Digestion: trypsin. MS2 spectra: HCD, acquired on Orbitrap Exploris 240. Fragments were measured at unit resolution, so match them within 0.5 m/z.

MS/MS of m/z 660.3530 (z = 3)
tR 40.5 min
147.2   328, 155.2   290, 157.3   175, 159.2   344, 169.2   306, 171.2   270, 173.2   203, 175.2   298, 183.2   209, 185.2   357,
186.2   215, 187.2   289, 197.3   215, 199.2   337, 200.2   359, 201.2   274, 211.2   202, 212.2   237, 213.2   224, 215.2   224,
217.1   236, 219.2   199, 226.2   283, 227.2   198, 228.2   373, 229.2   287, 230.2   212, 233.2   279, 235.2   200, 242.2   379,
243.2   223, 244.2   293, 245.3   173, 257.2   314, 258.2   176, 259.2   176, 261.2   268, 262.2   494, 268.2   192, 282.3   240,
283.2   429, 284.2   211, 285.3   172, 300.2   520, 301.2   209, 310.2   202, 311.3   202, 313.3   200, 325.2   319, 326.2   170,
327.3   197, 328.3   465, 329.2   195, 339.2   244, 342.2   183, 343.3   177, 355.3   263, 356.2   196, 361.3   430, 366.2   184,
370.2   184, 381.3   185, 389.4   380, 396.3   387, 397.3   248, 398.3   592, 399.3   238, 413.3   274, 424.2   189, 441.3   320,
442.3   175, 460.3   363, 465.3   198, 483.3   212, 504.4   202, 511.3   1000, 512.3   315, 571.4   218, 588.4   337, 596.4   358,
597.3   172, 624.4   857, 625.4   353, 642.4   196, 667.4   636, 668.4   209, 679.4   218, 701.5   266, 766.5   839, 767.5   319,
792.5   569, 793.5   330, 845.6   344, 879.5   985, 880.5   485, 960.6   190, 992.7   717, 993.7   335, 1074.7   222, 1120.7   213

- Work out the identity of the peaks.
  147.2  y1+ +K
262.2  y2+ +D
361.3  y3+ +V
460.3  y4+ +V
588.4  y5+ +Q
701.5  y6+ +I
845.6  y8+ +GS
960.6  y9+ +D
1074.7  y10+ +N
211.2  b2+ +IP
325.2  b3+ +N
396.3  b4+ +A
511.3  b5+ +D
624.4  b6+ +I
596.4  b12++
244.2  y2-H2O+
571.4  y5-NH3+
183.2  a2+
483.3  a5+
792.5  b8+ or y15++
512.3  b5+ isotope
625.4  b6+ isotope

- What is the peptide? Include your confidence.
  IPNADIPALNDGSIQVVDK 0.99

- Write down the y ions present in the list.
  y1, y2, y3, y4, y5, y6, y8, y9 and y10.